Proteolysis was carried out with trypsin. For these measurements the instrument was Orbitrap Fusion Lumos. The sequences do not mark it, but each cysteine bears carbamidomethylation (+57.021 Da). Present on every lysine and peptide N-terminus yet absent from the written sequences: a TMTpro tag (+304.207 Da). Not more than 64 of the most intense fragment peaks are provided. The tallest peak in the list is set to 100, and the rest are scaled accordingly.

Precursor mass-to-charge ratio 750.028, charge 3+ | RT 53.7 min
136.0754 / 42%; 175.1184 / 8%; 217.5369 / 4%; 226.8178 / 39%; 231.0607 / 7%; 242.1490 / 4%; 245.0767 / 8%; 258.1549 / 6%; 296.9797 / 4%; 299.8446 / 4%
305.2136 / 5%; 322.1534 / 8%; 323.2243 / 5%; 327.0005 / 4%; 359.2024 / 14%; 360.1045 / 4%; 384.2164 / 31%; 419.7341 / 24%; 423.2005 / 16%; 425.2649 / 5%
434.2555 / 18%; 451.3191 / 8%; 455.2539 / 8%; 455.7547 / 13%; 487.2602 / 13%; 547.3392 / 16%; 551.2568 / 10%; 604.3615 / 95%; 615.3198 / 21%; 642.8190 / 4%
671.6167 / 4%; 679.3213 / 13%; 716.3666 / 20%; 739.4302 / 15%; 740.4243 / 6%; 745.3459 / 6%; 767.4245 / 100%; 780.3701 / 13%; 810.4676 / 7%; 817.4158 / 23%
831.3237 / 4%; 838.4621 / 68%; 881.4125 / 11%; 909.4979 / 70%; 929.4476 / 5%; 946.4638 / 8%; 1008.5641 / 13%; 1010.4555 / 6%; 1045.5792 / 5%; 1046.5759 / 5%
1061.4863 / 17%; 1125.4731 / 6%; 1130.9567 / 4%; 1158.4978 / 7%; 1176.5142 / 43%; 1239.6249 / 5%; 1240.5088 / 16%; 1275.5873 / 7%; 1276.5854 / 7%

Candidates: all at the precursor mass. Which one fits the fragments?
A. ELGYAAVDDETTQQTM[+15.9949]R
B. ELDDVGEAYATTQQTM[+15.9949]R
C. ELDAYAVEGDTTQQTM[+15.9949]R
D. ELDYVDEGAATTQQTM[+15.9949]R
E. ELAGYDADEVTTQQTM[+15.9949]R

Best fit: A

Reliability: 99%
Fragment ions:
b_4	767.4245
b_3	604.3615
b_6	909.4979
b_5	838.4621
y_10-CH4SO	1176.5142
Y immonium	136.0754
y_7-CH4SO	817.4158
y_5-CH4SO	615.3198
y_6-CH4SO	716.3666
b_1	434.2555
y_9-CH4SO	1061.4863
y_3	423.2005
b_2	547.3392
y_10	1240.5088
a_4	739.4302
y_3-CH4SO	359.2024
y_5	679.3213
y_4-CH4SO	487.2602
y_6	780.3701
b_7	1008.5641
y_7	881.4125
y_4	551.2568
y_2	322.1534
y_1	175.1184
internal-DE	245.0767
a_5	810.4676
internal-DD	231.0607
y_9	1125.4731
y_8	1010.4555
y_2-CH4SO	258.1549
cleaved tag	305.2136
internal-DDE	360.1045
internal-AAV	242.1490